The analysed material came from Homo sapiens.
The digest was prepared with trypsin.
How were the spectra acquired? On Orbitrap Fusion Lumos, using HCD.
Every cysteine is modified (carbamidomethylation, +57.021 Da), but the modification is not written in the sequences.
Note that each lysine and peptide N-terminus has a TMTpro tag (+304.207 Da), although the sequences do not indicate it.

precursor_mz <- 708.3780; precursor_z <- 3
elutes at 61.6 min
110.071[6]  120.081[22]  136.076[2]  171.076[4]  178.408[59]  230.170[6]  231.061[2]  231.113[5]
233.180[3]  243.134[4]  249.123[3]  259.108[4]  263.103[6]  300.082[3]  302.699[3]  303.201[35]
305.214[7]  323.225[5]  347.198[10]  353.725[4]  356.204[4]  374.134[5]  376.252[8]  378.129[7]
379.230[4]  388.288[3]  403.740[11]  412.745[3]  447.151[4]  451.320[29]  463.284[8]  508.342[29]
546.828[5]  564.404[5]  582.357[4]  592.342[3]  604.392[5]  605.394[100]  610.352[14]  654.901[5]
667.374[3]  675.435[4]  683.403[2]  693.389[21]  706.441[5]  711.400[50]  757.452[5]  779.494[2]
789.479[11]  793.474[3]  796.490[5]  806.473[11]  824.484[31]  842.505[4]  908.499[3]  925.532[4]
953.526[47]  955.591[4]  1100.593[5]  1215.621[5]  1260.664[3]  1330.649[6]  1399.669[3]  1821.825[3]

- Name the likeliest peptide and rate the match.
  ASFTIEFDDSTPGK (confident)

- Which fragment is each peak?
  120.081 [F immonium]; 231.061 [int(DD)]; 231.113 [int(FT-H2O)]; 243.134 [int(IE)]; 249.123 [int(FT)]; 263.103 [int(FD)]; 303.201 [y3²⁺]; 305.214 [whole tag]; 353.725 [y4²⁺]; 376.252 [b1]; 378.129 [int(FDD)]; 451.320 [y1]; 463.284 [b2]; 508.342 [y2]; 582.357 [a3]; 592.342 [b3-H2O]; 605.394 [y3]; 610.352 [b3]; 683.403 [a4]; 693.389 [b4-H2O]; 706.441 [y4]; 711.400 [b4]; 793.474 [y5]; 796.490 [a5]; 806.473 [b5-H2O]; 824.484 [b5]; 908.499 [y6]; 925.532 [a6]; 953.526 [b6]; 1100.593 [b7]; 1215.621 [b8]; 1330.649 [b9]; 1399.669 [b10-H2O]

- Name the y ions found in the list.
  y1, y2, y3, y4, y5 and y6.

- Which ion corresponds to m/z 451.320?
  The identity of the m/z 451.320 peak is y1: the last residue (K), charge 1+.